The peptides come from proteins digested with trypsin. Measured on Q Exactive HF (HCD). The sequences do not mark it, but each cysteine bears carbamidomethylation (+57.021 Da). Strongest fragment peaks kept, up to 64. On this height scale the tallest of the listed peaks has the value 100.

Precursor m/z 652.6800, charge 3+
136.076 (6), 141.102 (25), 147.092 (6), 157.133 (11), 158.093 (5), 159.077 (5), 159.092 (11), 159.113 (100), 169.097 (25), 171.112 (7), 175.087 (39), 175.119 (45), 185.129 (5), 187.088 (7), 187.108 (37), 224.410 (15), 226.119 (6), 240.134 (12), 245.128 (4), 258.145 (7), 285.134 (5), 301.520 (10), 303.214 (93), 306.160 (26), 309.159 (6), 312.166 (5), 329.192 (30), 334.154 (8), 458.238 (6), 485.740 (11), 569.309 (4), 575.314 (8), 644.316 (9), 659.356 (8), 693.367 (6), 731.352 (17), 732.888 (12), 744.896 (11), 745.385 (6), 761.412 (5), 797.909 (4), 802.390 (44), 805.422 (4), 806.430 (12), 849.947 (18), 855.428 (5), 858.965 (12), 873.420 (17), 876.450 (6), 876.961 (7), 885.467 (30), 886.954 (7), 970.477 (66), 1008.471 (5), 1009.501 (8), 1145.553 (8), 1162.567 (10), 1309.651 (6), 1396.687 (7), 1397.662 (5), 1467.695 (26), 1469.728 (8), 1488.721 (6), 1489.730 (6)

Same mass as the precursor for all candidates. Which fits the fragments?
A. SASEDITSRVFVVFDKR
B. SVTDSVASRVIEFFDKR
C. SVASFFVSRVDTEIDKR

SVASFFVSRVDTEIDKR, candidate C.

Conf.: confident
Annotation:
  158.093 y1-NH3
  159.077 int. AS
  159.113 a2
  169.097 b2-H2O
  171.112 int. VA
  175.119 y1
  187.108 b2
  240.134 b3-H2O
  258.145 b3
  303.214 y2
  458.238 int. SRVD
  659.356 y11 2+
  732.888 y12 2+
  761.412 y6
  797.909 y13-NH3 2+
  806.430 y13 2+
  849.947 y14 2+
  876.450 y7
  876.961 y15-NH3 2+
  885.467 y15 2+